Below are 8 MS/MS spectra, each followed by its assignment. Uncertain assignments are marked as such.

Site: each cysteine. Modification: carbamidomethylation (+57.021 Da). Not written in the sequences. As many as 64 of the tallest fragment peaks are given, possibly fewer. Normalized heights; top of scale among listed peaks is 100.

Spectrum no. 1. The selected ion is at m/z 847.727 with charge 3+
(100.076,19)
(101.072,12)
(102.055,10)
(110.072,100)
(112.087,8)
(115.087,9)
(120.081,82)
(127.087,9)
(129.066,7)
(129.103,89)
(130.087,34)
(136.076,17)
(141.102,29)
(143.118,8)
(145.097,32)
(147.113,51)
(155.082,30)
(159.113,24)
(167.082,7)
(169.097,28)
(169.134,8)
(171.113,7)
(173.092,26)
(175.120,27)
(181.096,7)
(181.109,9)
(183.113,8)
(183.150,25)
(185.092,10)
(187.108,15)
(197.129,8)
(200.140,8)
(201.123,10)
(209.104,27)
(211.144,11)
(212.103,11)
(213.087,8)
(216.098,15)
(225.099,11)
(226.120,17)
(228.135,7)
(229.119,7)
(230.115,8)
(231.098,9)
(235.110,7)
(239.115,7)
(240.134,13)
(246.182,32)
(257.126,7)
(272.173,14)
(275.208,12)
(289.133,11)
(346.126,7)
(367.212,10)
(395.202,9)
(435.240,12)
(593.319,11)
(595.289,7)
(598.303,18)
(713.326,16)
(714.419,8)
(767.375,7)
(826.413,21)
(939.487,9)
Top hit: unassigned

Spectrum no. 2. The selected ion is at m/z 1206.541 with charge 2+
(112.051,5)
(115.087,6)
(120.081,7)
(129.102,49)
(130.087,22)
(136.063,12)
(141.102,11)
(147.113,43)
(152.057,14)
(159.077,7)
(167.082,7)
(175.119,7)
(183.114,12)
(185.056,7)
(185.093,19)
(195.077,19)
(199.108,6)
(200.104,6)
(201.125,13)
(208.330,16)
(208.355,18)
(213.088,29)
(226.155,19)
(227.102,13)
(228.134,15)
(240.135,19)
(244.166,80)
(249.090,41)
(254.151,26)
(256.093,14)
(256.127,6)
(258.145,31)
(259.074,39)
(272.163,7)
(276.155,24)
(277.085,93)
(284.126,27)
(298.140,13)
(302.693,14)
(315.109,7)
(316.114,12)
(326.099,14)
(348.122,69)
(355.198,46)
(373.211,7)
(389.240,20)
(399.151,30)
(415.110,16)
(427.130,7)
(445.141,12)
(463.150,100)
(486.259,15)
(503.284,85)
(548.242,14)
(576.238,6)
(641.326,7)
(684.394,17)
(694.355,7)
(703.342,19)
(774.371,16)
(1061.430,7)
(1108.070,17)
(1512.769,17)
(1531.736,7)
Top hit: no peptide assigned

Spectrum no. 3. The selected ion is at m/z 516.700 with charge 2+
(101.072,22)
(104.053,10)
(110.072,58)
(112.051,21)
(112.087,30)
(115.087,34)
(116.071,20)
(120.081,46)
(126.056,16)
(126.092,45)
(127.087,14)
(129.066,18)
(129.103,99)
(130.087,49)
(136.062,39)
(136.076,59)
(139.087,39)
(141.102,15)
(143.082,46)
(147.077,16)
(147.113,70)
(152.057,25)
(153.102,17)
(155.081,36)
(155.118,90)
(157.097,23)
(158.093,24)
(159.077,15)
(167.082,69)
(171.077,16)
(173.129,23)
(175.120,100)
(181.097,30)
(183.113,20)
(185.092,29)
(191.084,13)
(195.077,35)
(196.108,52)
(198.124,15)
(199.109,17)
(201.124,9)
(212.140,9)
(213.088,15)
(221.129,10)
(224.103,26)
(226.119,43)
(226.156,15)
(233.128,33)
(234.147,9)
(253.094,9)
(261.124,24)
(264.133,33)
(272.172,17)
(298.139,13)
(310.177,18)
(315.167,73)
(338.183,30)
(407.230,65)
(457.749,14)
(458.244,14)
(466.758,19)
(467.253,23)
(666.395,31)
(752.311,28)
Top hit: S[+79.9663]LDDDPYK, 0.90
Elemental formula: C41H62N9O20P
Peak labels: 129.10 y_1-H2O | 130.09 y_1-NH3 | 136.08 immonium Y | 147.11 y_1 | 183.11 b_2-H3PO4 | 253.09 a_2 | 298.14 b_3-H3PO4 | 310.18 y_2 | 407.23 y_3 | 752.31 y_6

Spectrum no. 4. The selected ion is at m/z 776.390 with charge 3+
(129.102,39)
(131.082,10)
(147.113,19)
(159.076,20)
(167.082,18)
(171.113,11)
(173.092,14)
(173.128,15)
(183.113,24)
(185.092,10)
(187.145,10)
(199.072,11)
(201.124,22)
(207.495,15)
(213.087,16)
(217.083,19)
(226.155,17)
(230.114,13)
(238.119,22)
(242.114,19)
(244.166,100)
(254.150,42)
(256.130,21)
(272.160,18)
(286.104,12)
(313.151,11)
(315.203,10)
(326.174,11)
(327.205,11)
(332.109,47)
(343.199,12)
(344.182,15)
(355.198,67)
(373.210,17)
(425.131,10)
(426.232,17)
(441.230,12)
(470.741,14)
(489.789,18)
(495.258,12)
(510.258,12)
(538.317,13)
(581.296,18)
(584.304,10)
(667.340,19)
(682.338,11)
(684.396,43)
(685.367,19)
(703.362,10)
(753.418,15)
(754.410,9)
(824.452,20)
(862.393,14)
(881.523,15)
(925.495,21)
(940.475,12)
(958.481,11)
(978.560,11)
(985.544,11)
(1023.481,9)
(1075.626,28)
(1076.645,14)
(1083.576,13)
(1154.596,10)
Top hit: TVPNFQDKYVASNLDYIDPK, 0.60
Peak labels: 129.10 y_1-H2O | 147.11 y_1 | 173.13 a_2 | 183.11 b_2-H2O | 201.12 b_2 | 226.16 y_2-H2O | 244.17 y_2 | 958.48 y_16^2+

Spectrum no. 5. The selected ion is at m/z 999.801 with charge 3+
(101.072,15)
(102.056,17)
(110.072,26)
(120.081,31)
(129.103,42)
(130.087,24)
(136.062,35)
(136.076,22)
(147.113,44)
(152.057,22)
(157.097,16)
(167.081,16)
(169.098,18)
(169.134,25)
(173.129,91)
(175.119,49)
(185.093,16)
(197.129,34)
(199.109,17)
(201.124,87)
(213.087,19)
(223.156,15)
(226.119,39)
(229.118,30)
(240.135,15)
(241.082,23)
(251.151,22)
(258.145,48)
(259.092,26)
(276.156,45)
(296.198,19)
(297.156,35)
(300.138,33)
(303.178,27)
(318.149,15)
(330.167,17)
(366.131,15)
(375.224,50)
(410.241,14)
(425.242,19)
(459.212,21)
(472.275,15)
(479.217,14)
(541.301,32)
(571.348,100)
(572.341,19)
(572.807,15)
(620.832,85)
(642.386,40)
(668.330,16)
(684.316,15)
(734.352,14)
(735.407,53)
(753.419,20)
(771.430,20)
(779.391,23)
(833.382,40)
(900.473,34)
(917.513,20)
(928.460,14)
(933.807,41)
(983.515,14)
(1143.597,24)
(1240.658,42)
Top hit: not identified

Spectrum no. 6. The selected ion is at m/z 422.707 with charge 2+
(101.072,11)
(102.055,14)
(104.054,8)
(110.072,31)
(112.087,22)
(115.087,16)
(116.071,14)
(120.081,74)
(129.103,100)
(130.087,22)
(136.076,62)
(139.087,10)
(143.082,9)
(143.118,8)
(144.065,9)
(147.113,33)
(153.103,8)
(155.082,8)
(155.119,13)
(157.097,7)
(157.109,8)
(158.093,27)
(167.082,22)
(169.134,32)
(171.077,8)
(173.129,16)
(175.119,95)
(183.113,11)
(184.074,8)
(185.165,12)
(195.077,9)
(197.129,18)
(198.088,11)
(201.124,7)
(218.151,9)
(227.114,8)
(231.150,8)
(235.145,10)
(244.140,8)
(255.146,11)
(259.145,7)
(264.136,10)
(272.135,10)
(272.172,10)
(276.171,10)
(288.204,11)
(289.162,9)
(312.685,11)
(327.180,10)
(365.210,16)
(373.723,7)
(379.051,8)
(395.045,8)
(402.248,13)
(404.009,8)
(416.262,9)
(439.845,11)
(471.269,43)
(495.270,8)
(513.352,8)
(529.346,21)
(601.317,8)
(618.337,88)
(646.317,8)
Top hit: none found

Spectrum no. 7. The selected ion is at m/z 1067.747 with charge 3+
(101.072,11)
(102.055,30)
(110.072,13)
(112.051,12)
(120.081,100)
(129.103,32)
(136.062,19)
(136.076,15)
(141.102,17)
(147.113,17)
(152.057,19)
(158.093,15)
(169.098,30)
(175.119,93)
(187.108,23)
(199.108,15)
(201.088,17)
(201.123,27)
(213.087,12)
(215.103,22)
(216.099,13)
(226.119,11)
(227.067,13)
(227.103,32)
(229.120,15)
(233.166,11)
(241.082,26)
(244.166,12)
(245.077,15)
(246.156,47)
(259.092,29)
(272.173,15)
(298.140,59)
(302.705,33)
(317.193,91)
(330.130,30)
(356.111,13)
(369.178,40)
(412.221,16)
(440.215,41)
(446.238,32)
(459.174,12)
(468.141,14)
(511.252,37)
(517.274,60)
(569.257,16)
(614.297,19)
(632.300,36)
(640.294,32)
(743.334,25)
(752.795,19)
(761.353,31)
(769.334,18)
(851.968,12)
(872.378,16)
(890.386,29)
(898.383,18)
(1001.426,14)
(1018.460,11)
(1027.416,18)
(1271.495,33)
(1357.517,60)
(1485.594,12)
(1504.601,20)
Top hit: no reliable match

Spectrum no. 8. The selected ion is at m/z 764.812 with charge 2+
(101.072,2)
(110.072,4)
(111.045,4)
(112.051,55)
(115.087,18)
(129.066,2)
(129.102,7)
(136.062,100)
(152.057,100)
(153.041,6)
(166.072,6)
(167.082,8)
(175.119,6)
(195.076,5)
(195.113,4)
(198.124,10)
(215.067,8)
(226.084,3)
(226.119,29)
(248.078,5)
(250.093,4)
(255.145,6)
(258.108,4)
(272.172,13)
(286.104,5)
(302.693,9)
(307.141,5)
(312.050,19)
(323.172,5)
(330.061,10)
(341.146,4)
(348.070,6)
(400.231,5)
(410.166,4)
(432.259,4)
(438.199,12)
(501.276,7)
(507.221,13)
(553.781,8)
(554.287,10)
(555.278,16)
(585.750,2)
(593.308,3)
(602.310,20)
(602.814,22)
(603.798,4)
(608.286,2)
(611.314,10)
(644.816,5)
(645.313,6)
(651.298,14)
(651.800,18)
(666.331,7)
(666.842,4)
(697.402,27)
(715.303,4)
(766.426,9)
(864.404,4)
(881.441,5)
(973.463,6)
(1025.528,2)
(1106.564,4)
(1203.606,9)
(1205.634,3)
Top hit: no reliable match

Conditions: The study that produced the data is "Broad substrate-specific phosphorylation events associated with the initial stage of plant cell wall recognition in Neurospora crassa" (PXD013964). The sample comes from Neurospora crassa. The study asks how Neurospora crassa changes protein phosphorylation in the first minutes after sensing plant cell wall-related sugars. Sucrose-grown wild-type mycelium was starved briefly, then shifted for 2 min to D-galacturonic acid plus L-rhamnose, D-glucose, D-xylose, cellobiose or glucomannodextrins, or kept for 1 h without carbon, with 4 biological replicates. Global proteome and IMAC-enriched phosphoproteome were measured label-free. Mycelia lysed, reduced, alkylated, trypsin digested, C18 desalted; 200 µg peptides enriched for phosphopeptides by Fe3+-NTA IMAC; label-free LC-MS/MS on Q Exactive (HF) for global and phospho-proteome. Proteins were proteolysed with trypsin.